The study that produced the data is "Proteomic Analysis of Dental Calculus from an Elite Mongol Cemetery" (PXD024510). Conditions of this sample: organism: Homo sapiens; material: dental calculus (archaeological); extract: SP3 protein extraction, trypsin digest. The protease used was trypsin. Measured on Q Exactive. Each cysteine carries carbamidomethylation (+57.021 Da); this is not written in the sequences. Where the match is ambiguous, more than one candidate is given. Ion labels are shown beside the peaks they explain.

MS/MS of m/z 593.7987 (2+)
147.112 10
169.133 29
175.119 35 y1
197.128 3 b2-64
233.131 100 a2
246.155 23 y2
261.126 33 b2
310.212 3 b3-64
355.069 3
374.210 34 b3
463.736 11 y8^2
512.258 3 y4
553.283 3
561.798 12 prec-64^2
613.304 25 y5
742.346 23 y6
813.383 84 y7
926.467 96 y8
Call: M[+15.9949]ILAETHEAR
Assignment confidence: confident, 99%
Not ruled out: -
Monoisotopic mass: 1185.5812 Da
Precursor mass error: +1.4 ppm
Explained intensity: 92%
Cleavages seen: 7 of 9
Observed mass: 1185.583 Da
Residues whose order the peaks leave open: M1-I2, H7-E8